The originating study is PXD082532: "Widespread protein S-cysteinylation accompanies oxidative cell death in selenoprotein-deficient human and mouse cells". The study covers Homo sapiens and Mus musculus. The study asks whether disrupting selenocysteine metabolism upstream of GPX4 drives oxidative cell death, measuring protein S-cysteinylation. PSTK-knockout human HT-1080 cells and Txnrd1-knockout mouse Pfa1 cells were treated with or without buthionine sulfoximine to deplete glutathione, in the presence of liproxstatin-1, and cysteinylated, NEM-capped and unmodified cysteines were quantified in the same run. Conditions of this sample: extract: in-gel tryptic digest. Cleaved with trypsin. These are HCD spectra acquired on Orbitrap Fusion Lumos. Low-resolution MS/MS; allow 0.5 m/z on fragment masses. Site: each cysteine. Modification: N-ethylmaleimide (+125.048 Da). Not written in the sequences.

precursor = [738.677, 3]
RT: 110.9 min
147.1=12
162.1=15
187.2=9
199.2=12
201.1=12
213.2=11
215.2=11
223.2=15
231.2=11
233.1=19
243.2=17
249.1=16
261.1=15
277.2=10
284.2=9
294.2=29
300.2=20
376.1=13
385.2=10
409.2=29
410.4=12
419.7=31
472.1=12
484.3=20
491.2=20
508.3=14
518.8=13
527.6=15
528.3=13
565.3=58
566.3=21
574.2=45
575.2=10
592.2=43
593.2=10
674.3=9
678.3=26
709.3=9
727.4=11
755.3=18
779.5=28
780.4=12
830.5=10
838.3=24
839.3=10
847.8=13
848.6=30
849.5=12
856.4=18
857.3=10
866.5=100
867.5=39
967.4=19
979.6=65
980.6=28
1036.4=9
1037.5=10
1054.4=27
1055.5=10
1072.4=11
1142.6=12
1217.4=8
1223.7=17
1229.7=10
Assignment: [Acetyl]-FADDTYTESYISTIGVDFK, fairly confident
PTMs: acetylation on the N-terminus; Formula: C101H144N20O36; Calculated mass: 2213.0052 Da; Matched intensity: 70%; Cleavages seen: 17 of 18; Neutral mass: 2213.009 Da
Fragment annotation: y1 = 147.1, a1 = 162.1, a2 = 233.1, b2-H2O = 243.2, b2 = 261.1, y2-NH3 = 277.2, y2 = 294.2, b3 = 376.1, y3 = 409.2, b4 = 491.2, y4 = 508.3, y5 = 565.3, y5 isotope = 566.3, b5-H2O = 574.2, b5-H2O isotope = 575.2, b5 = 592.2, b5 isotope = 593.2, y6 = 678.3, b12-H2O^2+ = 709.3, b6 = 755.3, y7 = 779.5, y7 isotope = 780.4, b7-H2O = 838.3, b7-H2O isotope = 839.3, b7 = 856.4, b7 isotope = 857.3, y8 = 866.5, y8 isotope = 867.5, b8-H2O = 967.4, y9 = 979.6, y9 isotope = 980.6, b9-H2O = 1054.4, b9-H2O isotope = 1055.5, b9 = 1072.4, y10 = 1142.6, b10-H2O = 1217.4, y11 = 1229.7